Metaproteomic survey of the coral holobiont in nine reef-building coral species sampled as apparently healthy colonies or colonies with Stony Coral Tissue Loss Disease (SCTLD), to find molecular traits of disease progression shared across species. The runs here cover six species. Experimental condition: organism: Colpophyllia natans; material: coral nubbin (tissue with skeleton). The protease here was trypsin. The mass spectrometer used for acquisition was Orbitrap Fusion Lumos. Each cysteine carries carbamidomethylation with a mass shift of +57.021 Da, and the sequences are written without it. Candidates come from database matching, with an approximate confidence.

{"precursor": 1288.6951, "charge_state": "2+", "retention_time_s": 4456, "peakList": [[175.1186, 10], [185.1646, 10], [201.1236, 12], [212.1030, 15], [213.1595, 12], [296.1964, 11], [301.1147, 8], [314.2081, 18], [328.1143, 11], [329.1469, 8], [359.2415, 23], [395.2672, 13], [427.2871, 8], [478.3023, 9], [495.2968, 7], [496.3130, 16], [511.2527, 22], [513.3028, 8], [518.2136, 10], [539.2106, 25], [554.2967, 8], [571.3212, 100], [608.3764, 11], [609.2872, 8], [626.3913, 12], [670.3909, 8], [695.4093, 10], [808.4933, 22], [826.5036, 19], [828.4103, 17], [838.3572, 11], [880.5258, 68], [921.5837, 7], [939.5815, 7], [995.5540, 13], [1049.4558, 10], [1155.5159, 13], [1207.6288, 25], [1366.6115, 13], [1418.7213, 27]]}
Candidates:
1. TVLLSIQALLSAPNPDDPLANDVAE	90%
Elemental formula: C113H186N28O40
Theoretical neutral mass: 2575.3381 Da
Precursor error: +14.6 ppm
Precursor neutral mass: 2575.376 Da
Residues whose order the peaks leave open: T1-V2, S5-A8, L10-A12, P13-N14, P15-D17, P18-E25
Fragment assignments:
539.2106,int(PNPDD)
808.4933,b8-H2O
511.2527,int(PLAND)
826.5036,b8
314.2081,b3
828.4103,y8
496.3130,b5-H2O
1155.5159,y11
1366.6115,y13
201.1236,b2
328.1143,int(PDD)
296.1964,b3-H2O
609.2872,int(PDDPLA)
329.1469,int(NDV)
301.1147,int(AND)
427.2871,b4
921.5837,b9-H2O
939.5815,b9